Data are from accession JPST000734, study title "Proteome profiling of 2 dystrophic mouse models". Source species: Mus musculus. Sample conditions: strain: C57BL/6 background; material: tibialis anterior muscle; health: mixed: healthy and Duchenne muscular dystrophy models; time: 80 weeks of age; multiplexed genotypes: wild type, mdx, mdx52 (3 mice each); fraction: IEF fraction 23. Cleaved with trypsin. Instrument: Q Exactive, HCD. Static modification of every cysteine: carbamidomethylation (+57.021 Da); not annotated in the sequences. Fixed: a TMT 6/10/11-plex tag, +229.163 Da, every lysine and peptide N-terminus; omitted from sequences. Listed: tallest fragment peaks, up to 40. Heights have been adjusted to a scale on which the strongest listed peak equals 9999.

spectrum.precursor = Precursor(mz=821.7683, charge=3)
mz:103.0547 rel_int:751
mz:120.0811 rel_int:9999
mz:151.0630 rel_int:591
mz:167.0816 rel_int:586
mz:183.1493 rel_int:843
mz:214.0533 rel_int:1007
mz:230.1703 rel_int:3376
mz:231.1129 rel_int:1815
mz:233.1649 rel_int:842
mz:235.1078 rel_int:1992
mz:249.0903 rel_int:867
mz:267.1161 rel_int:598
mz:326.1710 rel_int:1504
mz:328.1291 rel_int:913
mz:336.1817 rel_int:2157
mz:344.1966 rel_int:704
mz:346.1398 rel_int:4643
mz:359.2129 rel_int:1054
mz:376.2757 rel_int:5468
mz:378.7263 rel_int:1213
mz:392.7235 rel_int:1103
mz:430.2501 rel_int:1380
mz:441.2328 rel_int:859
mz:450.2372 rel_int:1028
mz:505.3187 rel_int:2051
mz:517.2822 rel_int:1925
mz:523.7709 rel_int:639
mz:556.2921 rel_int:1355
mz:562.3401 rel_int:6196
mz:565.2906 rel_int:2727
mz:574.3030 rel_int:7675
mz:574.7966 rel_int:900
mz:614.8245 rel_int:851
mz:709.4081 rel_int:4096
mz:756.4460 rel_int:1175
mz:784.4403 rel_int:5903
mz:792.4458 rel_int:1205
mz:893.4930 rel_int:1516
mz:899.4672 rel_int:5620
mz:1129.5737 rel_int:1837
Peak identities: y1 376.28, y2 505.32, y3 562.34, y4 709.41, b1 359.21, b2 430.25, b3 517.28, b4 574.30, b6 784.44, b7 899.47, y5-CH4SO 792.45, y6-CH4SO 893.49, b4-H2O 556.29, b9-H2O 1129.57, a6 756.45, internal TM[Oxidation] 249.09, internal PIN[Deamidated] 326.17, F immonium 120.08, cleaved tag 230.17
Candidate: EASGPIN[Deamidated]FTVFLTM[Oxidation]FGEK
Confidence: 0.99
Modifications: deamidation on N7 and oxidation on M14
Calculated mass: 2462.2809 Da
Precursor mass error: +0.9 ppm
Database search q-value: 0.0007
Precursor neutral mass: 2462.283 Da